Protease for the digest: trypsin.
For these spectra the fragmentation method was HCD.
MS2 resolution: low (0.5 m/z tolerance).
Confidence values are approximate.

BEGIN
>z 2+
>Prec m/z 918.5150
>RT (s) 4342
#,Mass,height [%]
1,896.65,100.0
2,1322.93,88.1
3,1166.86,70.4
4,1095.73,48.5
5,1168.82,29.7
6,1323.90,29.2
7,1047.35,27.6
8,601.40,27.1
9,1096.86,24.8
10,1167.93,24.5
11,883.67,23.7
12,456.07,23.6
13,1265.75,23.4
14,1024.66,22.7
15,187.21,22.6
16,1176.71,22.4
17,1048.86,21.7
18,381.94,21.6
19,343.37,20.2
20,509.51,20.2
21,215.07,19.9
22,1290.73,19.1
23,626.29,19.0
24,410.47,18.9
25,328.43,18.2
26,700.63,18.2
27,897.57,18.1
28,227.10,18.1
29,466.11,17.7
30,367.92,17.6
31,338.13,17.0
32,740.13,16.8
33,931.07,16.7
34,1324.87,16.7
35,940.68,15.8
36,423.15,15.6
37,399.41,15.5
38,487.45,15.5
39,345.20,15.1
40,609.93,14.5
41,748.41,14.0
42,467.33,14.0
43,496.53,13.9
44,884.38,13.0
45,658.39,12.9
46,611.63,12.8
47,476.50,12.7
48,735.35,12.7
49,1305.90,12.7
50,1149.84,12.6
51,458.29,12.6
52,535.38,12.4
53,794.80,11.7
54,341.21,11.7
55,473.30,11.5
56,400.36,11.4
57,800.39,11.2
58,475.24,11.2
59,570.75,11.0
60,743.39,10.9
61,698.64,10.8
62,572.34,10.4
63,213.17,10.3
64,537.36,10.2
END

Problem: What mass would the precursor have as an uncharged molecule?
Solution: Using (m/z − 1.00728) × 2, the mass is 1835.015 Da.

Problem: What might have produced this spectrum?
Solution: LLTSVGVAAQPVVEEAPR
Probability: 0.99

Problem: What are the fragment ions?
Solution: y8+ (896.65), y13+ (1322.93), y11+ (1166.86), y10+ (1095.73), y13+ isotope (1323.90), y5+ (601.40), y10+ isotope (1096.86), y11+ isotope (1167.93), y12+ (1265.75), y9+ (1024.66), y3+ (343.37), b3+ (328.43), y6+ (700.63), y8+ isotope (897.57), b10+ (940.68), b5-H2O+ (496.53)